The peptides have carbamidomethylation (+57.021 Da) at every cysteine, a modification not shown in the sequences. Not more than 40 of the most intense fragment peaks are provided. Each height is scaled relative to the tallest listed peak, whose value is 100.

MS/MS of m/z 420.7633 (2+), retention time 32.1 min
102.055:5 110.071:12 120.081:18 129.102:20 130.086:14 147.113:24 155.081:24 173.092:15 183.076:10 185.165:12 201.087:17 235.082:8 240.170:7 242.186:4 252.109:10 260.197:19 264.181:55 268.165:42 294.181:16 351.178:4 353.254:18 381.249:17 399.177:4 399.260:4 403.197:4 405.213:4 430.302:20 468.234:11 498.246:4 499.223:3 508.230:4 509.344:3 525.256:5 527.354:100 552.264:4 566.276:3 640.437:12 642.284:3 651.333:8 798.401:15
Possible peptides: {"EALPGIIK": "secure, 99%"}
Molecular formula: C39H69N9O11
Bond coverage: 5 of 7
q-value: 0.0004
Neutral mass: 839.512 Da
Residues whose order the peaks leave open: E1-A2, G5-I6
Marked peaks:
y(1) 147.113
y(2) 260.197
y(4) 430.302
y(5) 527.354
y(5)²⁺ 264.181
y(6) 640.437
b(2) 201.087
y(1)-H2O 129.102
y(1)-NH3 130.086
y(2)-H2O 242.186
b(2)-H2O 183.076
a(1) 102.055
a(2) 173.092
PG internal 155.081
LPG internal 268.165
LPGI internal 381.249

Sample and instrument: The sample material stems from Homo sapiens. Sample details: material: right atrium biopsy; clinical group: mitral valve regurgitation; fraction: 8. Protease: trypsin. Peptides were fragmented with HCD and the spectra were recorded on Q Exactive.